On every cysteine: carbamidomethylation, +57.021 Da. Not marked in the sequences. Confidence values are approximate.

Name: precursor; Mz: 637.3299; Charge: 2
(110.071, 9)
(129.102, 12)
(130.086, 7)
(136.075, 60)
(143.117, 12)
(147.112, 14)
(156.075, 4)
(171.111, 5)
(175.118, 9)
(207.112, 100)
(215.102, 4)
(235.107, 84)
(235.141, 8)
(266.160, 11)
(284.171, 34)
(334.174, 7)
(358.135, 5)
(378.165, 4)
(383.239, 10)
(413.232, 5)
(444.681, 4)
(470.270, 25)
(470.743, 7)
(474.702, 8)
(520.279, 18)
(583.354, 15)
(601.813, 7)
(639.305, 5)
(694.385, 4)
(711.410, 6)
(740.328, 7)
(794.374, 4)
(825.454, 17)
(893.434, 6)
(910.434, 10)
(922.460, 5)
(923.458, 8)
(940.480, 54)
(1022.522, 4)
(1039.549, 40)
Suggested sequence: AYVDNQLSVHK
Chance of being right: 99%
Could also be: n/a
Elemental formula: C56H88N16O18; Theoretical neutral mass: 1272.6463 Da; Order taken from the database: none
Identified fragments:
(110.071, 9) [imm H]
(129.102, 12) [y1-18]
(130.086, 7) [y1-17]
(136.075, 60) [imm Y]
(143.117, 12) [?]
(147.112, 14) [y1]
(156.075, 4) [?]
(171.111, 5) [?]
(175.118, 9) [?]
(207.112, 100) [a2]
(215.102, 4) [int(VD)]
(235.107, 84) [b2]
(235.141, 8) [?]
(266.160, 11) [y2-18]
(284.171, 34) [y2]
(334.174, 7) [b3]
(358.135, 5) [int(DNQ)]
(378.165, 4) [int(YVD)]
(383.239, 10) [y3]
(413.232, 5) [y7^2+]
(444.681, 4) [?]
(470.270, 25) [y4]
(470.743, 7) [y8^2+]
(474.702, 8) [?]
(520.279, 18) [y9^2+]
(583.354, 15) [y5]
(601.813, 7) [y10^2+]
(639.305, 5) [?]
(694.385, 4) [y6-17]
(711.410, 6) [y6]
(740.328, 7) [?]
(794.374, 4) [?]
(825.454, 17) [y7]
(893.434, 6) [?]
(910.434, 10) [?]
(922.460, 5) [?]
(923.458, 8) [y8-17]
(940.480, 54) [y8]
(1022.522, 4) [y9-17]
(1039.549, 40) [y9]

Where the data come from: Derived from Marchantia polymorpha. Experimental condition: run type: fraction series; material: thallus with rhizoids; pooled conditions: Tak-1, Tak-2, Mpfer-1, Mpmri-1; extract: strong cation exchange fractionation; fraction: SCX fraction 7. Digested with trypsin. Instrument: Q Exactive Plus; fragmentation: HCD.